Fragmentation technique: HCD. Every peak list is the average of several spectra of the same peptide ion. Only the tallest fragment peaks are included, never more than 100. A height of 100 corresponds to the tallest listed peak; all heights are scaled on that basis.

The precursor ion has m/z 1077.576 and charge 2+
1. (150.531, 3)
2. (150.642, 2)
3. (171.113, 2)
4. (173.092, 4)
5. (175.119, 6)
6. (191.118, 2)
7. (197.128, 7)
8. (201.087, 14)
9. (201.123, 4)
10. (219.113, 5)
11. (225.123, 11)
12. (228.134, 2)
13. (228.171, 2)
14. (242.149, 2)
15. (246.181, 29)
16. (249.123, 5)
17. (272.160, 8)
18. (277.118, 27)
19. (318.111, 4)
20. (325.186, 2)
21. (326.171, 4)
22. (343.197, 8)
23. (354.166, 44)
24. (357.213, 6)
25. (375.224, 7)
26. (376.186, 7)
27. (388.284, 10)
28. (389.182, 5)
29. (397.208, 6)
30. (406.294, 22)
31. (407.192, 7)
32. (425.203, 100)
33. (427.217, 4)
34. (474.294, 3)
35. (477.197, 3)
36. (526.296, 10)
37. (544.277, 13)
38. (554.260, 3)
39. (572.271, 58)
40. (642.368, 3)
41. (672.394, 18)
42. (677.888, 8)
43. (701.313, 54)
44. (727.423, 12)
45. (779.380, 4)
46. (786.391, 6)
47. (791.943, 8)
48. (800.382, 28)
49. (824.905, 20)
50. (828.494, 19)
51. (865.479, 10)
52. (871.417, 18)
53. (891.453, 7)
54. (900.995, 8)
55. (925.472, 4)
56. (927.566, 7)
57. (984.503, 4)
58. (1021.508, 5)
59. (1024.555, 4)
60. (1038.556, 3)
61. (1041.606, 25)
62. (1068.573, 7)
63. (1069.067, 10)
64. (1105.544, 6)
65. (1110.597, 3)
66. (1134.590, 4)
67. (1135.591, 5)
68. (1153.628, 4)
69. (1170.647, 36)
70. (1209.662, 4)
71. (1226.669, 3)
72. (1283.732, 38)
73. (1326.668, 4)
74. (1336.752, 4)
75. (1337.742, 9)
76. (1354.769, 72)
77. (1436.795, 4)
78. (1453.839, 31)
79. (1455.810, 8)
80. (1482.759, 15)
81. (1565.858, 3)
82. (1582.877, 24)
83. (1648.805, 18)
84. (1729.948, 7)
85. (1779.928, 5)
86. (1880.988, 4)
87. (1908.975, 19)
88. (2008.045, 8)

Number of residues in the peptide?
It contains 19 residues.

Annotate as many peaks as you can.
171.11 = int VA, 173.09 = int EA-CO, 191.12 = int AF-CO, 197.13 = a(2), 201.09 = int EA, 201.12 = int TV, 219.11 = int AF, 225.12 = b(2), 228.17 = y(2)-H2O, 246.18 = y(2), 249.12 = int FE-CO, 277.12 = int FE, 326.17 = a(3), 354.17 = b(3), 357.21 = y(3)-H2O, 375.22 = y(3), 376.19 = int FEV, 397.21 = a(4), 407.19 = b(4)-H2O, 425.20 = b(4), 427.22 = int PTVE, 474.29 = y(4), 477.20 = int EAFE, 544.28 = a(5), 554.26 = b(5)-H2O, 572.27 = b(5), 642.37 = y(11)²⁺, 672.39 = y(6), 677.89 = y(12)²⁺, 701.31 = b(6), 727.42 = y(13)²⁺, 791.94 = y(14)²⁺, 800.38 = b(7), 828.49 = y(7), 865.48 = y(15)²⁺, 871.42 = b(8), 901.00 = y(16)²⁺, 927.57 = y(8), 984.50 = b(9), 1041.61 = y(9), 1068.57 = prec-H2O²⁺, 1069.07 = prec-NH3²⁺, 1153.63 = y(10)-NH3, 1170.65 = y(10), 1283.73 = y(11), 1326.67 = b(12), 1336.75 = y(12)-H2O, 1337.74 = y(12)-NH3, 1354.77 = y(12), 1453.84 = y(13), 1482.76 = b(13), 1565.86 = y(14)-NH3, 1582.88 = y(14), 1729.95 = y(15), 1779.93 = b(16), 1880.99 = a(17), 1908.98 = b(17), 2008.05 = b(18)

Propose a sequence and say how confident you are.
E(pyro)LEAFEVALENVRPTVEVK - confident

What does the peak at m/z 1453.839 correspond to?
Assignment for m/z 1453.839: y(13), i.e. the last 13 residues (VALENVRPTVEVK), charge 1+.